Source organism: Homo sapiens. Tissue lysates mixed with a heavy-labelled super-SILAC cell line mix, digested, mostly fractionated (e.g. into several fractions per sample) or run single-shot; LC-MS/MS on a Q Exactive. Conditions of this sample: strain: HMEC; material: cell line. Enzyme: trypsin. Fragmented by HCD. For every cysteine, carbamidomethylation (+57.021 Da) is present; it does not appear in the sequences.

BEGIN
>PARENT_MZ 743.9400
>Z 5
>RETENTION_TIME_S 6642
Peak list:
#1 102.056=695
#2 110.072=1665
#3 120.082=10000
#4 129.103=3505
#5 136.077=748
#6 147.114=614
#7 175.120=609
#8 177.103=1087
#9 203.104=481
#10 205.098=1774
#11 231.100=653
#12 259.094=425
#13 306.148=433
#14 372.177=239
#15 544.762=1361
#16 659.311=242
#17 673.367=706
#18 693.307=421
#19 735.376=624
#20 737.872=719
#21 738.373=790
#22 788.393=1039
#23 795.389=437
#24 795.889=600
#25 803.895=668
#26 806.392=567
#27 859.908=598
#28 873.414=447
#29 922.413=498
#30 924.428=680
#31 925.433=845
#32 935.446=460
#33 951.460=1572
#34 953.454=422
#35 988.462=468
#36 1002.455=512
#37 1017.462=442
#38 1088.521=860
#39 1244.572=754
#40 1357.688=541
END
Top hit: FGTEELFKDENEGEN[Deamidated]KEEDSSVIHYDNEAIAR (prob. 0.45); alternatively FGTEELFKDEN[Deamidated]EGENKEEDSSVIHYDNEAIAR (prob. 0.45)
Protein: Chromodomain-helicase-DNA-binding protein 3 (CHD3, Q12873); Protein positions: 1231-1262; Organism: Homo sapiens; Measured neutral mass: 3714.664 Da
Assigned peaks for the first candidate:
- immonium F, 120.082
- b2, 205.098
- immonium H, 110.072
- y8, 951.460
- y9++, 544.762
- a2, 177.103
- y7, 788.393
- y9, 1088.521
- y13++ M+1, 738.373
- immonium Y, 136.077
- y13++, 737.872
- y6, 673.367
- immonium E, 102.056
- y16++, 924.428
- int(TE), 231.100
- y1, 175.120
- y14++ M+1, 795.889
- y15++, 859.908
- b24+++, 922.413
- int(TE-CO), 203.104
- y14++, 795.389
- b3, 306.148
- int(EE), 259.094
- int(EEL), 372.177